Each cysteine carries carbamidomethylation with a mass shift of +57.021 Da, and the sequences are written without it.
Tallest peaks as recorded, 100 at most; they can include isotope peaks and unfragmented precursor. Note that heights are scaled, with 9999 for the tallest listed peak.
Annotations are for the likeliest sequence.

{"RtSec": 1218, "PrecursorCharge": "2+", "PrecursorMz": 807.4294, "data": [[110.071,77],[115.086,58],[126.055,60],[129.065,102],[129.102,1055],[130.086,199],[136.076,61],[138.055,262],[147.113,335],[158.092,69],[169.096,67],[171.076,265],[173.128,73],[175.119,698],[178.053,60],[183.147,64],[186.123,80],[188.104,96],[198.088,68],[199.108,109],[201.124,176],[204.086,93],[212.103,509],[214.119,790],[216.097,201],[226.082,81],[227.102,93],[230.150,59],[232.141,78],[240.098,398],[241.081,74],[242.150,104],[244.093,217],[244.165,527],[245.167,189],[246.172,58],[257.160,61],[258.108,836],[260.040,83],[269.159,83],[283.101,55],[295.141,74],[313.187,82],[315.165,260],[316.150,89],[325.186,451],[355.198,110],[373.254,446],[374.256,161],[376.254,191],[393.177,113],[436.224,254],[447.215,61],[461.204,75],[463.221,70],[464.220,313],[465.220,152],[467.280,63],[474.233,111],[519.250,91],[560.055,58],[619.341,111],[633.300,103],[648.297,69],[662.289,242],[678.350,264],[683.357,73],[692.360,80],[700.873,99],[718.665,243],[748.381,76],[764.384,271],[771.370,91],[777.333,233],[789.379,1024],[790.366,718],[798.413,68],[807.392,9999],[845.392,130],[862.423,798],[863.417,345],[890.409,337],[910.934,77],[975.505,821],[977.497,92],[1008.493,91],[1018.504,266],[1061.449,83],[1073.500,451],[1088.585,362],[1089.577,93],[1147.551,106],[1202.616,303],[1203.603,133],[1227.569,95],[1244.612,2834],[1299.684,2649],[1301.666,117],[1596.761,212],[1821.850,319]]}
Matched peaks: y1 147.113, y3 376.254, y5 619.341, y6 748.381, y7 862.423, y8 975.505, y9 1088.585, y11 1299.684, y12 2+ 700.873, b2 214.119, b3 315.165, y1-H2O 129.102, y1-NH3 130.086, y7-NH3 845.392, y12-NH3 2+ 692.360, b9-H2O 977.497, a2 186.123, precursor-H2O 2+ 798.413, PNL internal 325.186
Interpretation: VNTPNLLNENETKK
Est. probability: 99%
Mods: none
Calculated mass: 1612.8420 Da
Backbone bonds with an ion: 9 of 13
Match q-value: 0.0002
Organism: Apis mellifera
Measured neutral mass: 1612.844 Da
Stretches of unproven order: V1-N2, P4-N5, N10-E11, T12-K13
Apparently also in the isolation window: EQIPEKLEESQER [z=2] - y1 175.119, b2 258.108, y4 519.250, y6 777.333, y9 1147.551, y10 1244.612

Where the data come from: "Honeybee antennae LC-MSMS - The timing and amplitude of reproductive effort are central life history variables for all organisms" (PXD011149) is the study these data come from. The sample comes from Apis mellifera. Proteins were proteolysed with trypsin. These spectra were measured on Q Exactive.